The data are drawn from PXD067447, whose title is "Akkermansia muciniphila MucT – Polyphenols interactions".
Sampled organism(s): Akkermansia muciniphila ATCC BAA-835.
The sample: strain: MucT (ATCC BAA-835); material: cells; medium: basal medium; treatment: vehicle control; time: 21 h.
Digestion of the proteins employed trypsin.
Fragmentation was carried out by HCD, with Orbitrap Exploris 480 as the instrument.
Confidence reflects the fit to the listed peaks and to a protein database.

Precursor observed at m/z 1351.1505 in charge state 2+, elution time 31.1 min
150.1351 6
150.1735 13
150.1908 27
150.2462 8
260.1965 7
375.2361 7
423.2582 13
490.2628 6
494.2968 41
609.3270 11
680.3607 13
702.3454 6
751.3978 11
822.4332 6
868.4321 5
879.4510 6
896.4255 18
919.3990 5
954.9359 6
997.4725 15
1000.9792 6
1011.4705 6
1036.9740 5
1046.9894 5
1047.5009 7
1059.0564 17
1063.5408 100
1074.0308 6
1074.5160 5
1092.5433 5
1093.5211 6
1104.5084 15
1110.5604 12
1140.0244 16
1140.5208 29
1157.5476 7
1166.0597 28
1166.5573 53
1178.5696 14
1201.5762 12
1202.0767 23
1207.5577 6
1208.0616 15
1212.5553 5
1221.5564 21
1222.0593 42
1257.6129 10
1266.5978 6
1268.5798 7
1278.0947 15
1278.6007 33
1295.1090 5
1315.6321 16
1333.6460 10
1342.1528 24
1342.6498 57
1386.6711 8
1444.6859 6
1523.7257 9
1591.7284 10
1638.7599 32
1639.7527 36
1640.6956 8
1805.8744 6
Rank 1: LGEAPSFGHTIFEHDPSGAAADAYLK
Estimated confidence: secure
Calculated monoisotopic mass: 2700.2820 Da; Error: +1.6 ppm; Intensity explained: 81%; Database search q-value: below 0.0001; Taxon: Akkermansia muciniphila; Neutral mass: 2700.286 Da; Stretches of unproven order: L1-E3, P5-F7, G8-H9, P16-S17
Ions assigned:
y2	260.1965
y3	423.2582
y4	494.2968
y5	609.3270
y6	680.3607
b7	702.3454
y7	751.3978
y8	822.4332
a9	868.4321
y9	879.4510
b9	896.4255
b10	997.4725
b20(2+)	1011.4705
b21(2+)	1046.9894
y11	1063.5408
b11-H2O	1092.5433
b22(2+)	1104.5084
b11	1110.5604
b23(2+)	1140.0244
b23(2+) isotope	1140.5208
y22-NH3(2+)	1157.5476
y22(2+)	1166.0597
y22(2+) isotope	1166.5573
y12	1178.5696
y23(2+)	1201.5762
y23(2+) isotope	1202.0767
b24-H2O(2+)	1212.5553
b24(2+)	1221.5564
b24(2+) isotope	1222.0593
b12	1257.6129
b25(2+)	1278.0947
b25(2+) isotope	1278.6007
y13	1315.6321
p-H2O(2+)	1342.1528
p-NH3(2+)	1342.6498
b13	1386.6711
y14	1444.6859
b14	1523.7257
y15	1591.7284
b15	1638.7599
b15 isotope	1639.7527
y17	1805.8744